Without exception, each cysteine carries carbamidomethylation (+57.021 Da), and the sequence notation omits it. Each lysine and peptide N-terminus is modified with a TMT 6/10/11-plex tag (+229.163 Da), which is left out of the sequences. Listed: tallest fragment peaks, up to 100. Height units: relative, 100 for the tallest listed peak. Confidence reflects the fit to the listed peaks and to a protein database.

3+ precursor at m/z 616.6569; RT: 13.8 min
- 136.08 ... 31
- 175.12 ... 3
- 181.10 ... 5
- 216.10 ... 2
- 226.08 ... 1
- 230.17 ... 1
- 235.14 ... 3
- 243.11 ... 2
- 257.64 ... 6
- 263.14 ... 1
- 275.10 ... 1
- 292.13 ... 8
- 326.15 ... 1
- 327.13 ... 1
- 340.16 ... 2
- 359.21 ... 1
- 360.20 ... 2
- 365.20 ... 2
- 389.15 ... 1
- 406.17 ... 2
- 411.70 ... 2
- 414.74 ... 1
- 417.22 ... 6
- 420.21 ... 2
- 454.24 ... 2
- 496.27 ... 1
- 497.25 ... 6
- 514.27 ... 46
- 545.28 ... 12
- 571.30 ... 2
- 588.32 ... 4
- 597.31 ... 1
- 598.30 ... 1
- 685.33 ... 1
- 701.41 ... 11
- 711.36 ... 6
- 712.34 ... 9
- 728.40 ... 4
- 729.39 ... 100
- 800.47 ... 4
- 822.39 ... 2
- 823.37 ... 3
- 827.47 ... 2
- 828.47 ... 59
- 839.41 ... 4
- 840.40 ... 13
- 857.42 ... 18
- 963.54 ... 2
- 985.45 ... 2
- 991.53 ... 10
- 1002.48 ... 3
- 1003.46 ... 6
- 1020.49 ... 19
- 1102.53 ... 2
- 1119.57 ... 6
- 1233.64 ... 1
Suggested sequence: EGEAIVYQNTPGGQR, probability 99%
Chemical formula: C76[13C]4H127N22[15N]O27; Calculated mass: 1846.9376 Da; Error: +6.1 ppm; Matched intensity: 90%; Bonds covered: 10 of 14; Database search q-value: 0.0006
Fragment assignments: imm Y at 136.08, y1 at 175.12, int. NT at 216.10, intact tag at 230.17, int. VY-CO at 235.14, int. QN at 243.11, y5(2+) at 257.64, int. VY at 263.14, int. YQ at 292.13, int. PGGQ at 340.16, b1 at 359.21, y3 at 360.20, int. YQN at 406.17, y4 at 417.22, y8-H2O(2+) at 420.21, y5-NH3 at 497.25, y5 at 514.27, b3 at 545.28, y6-H2O at 597.31, b4-H2O at 598.30, a5 at 701.41, y7-H2O at 711.36, y7-NH3 at 712.34, b5 at 729.39, a6 at 800.47, b6 at 828.47, y8-H2O at 839.41, y8-NH3 at 840.40, y8 at 857.42, a7 at 963.54, b7 at 991.53, y9-H2O at 1002.48, y9-NH3 at 1003.46, y9 at 1020.49, y10-NH3 at 1102.53, b9 at 1233.64

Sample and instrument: The sample under study is from Chlamydomonas reinhardtii. Sample conditions: material: extracellular vesicles from culture medium. Enzyme used for proteolysis: trypsin. Fragmentation: HCD; instrument: Orbitrap Fusion.